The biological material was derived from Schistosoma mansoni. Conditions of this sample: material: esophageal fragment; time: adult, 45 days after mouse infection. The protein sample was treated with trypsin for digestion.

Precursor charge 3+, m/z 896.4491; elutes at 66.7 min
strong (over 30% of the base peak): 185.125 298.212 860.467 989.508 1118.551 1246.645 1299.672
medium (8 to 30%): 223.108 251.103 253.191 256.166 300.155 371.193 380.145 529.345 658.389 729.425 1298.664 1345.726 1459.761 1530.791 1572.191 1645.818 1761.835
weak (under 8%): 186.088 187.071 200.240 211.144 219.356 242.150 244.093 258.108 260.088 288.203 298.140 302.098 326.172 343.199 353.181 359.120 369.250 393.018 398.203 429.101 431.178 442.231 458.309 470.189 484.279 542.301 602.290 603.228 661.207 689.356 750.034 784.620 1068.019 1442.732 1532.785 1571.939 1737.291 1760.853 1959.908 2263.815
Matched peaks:
y2 +LR 288.203
y4 +GL 458.309
y5 +A 529.345
y6 +E 658.389
y7 +A 729.425
y8 +M 860.467
y9 +E 989.508
y10 +E 1118.551
y11 +K 1246.645
y12 +V 1345.726
y13 +N 1459.761
y14 +A 1530.791
y15 +D 1645.818
y16 +D 1760.853
b3 +LAL 298.212
b4 +A 369.250
b5 +D 484.279
y13-NH3 1442.732
int AN 186.088
int AD 187.071
int AGL 242.150
int DAG 244.093
int ALA 256.166
int ADA 258.108
int GDS 260.088
int LAD 300.155
int DDA 302.098
int DAGD 359.120
int ALAD 371.193
int DSLD 431.178
Peptide candidates:
- LALADAGDSLDDANVKEEMAEAGLLR, confident, 99%
Mods: none | Chemical formula: C112H187N31O43S | Theoretical neutral mass: 2686.3120 Da | Mass error: +5.0 ppm | Share of listed intensity explained: 61% | Bonds covered: 17 of 25 | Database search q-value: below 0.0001 | Observed mass: 2686.325 Da | Stretches of unproven order: L1-L3, A6-L10, G23-L24, L25-R26